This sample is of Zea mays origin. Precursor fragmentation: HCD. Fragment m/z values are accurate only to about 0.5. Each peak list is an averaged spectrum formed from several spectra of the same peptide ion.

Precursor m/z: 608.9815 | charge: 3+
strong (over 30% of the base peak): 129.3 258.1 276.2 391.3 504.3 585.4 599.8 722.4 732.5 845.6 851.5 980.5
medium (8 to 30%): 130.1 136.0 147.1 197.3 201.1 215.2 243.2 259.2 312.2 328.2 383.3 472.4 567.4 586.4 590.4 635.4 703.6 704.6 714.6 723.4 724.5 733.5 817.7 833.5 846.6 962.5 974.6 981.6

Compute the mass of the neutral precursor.
1823.923 Da [(m/z − 1.00728) × 3].

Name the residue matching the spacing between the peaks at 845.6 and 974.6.
With a residue mass of 129.0, glutamate (E) matches the gap of 129.0.

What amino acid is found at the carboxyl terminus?
K, lysine.

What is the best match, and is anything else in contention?
KLETLFLEESMIDEK
Est. probability: 99%

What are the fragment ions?
y1 = 147.1, y2 = 276.2, y3 = 391.3, b4 = 472.4, y4 = 504.3, b5-H2O = 567.4, b5 = 585.4, b5 isotope = 586.4, y5 = 635.4, b6-H2O = 714.6, y6 = 722.4, y6 isotope = 723.4, b6 = 732.5, b6 isotope = 733.5, b7 = 845.6, b7 isotope = 846.6, y7 = 851.5, y8-H2O = 962.5, b8 = 974.6, y8 = 980.5, y8 isotope = 981.6

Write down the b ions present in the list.
b4, b5, b6, b7 and b8.